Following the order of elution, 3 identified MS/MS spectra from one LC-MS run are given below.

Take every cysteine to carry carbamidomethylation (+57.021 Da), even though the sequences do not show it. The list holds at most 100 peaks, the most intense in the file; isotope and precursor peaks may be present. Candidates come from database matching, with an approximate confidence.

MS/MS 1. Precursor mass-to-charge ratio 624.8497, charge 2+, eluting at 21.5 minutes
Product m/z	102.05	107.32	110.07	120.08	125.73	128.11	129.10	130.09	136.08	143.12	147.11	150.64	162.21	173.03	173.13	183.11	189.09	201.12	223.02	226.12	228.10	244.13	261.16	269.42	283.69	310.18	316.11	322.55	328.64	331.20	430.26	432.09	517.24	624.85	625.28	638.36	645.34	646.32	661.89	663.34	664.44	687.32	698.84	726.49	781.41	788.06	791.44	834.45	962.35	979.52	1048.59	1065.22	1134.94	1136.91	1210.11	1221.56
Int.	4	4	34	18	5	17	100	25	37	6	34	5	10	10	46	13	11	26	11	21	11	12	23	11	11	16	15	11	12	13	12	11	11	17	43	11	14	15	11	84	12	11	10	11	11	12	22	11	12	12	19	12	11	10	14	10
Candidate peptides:
1. VTSGIKPASFNK	fairly high, 90%
Assigned peaks: [(129.10, "y1-H2O"), (663.34, "y6"), (173.13, "a2"), (147.11, "y1"), (201.12, "b2"), (130.09, "y1-NH3"), (261.16, "y2"), (791.44, "y7"), (120.08, "imm F"), (624.85, "p++"), (646.32, "y6-NH3"), (183.11, "b2-H2O"), (244.13, "y2-NH3"), (517.24, "int PASFN")]

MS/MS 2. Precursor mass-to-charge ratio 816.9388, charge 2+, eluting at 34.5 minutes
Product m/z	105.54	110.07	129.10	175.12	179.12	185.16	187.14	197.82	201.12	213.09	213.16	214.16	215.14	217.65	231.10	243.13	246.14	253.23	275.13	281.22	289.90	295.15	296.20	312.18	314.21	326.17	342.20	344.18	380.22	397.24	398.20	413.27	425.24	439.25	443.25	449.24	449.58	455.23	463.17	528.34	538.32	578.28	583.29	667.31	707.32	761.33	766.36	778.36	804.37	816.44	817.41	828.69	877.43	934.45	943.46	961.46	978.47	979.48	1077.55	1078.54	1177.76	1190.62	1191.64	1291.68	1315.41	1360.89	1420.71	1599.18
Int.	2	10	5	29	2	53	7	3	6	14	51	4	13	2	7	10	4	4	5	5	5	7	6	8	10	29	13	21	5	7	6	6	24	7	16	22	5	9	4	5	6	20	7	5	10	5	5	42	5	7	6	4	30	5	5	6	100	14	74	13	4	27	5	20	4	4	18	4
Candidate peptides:
1. VLETLVTVAEEHHR	high, 99%
Assigned peaks: [(978.47, "y8"), (1077.55, "y9"), (185.16, "a2"), (213.16, "b2"), (778.36, "y6"), (877.43, "y7"), (175.12, "y1"), (326.17, "int LET-H2O"), (1190.62, "y10"), (425.24, "b4-H2O"), (449.24, "y3"), (344.18, "int LET"), (578.28, "y4"), (1291.68, "y11"), (1420.71, "y12"), (443.25, "b4"), (213.09, "int ET-H2O"), (979.48, "y8 isotope"), (1078.54, "y9 isotope"), (215.14, "int TL"), (342.20, "b3"), (314.21, "a3"), (243.13, "int LE"), (707.32, "y5"), (110.07, "imm H"), (312.18, "y2"), (187.14, "int TL-CO"), (231.10, "int ET"), (295.15, "y2-NH3"), (413.27, "int LVTV"), (201.12, "int VT"), (961.46, "y8-NH3"), (538.32, "b5-H2O"), (761.33, "y6-NH3"), (275.13, "int HH"), (214.16, "b2 isotope")]

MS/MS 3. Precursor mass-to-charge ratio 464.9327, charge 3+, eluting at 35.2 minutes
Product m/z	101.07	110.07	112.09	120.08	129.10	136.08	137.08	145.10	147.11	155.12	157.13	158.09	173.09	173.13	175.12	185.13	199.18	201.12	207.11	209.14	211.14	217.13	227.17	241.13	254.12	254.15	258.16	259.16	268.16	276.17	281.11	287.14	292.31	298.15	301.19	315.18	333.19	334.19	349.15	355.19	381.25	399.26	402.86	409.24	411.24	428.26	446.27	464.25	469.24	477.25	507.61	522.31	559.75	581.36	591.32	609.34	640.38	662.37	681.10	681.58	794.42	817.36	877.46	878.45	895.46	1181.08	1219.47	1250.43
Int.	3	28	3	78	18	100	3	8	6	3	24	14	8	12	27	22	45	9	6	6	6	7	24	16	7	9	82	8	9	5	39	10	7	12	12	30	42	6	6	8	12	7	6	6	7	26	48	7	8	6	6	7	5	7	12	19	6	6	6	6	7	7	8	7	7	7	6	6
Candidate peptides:
1. LLATVTNAYLGTR	high, 99%
Assigned peaks: [(136.08, "imm Y"), (258.16, "y2-H2O"), (446.27, "y4"), (199.18, "a2"), (333.19, "y3"), (315.18, "y3-H2O"), (175.12, "y1"), (428.26, "y4-H2O"), (227.17, "b2"), (157.13, "int LA-CO"), (185.13, "int LA"), (609.34, "y5"), (158.09, "y1-NH3"), (173.13, "int TV-CO"), (591.32, "y5-H2O"), (381.25, "b4-H2O"), (287.14, "int TNA"), (201.12, "int TV"), (173.09, "int AT"), (877.46, "y8-H2O"), (145.10, "int AT-CO"), (259.16, "y2-H2O isotope"), (794.42, "y7"), (878.45, "y8-NH3"), (399.26, "b4"), (581.36, "b6-H2O"), (895.46, "y8"), (334.19, "y3 isotope"), (662.37, "y6-H2O"), (276.17, "y2"), (137.08, "imm Y isotope"), (112.09, "imm R-NH3")]

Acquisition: Sample details: run type: standard. Fragmented by HCD. The peptides are synthetic standards.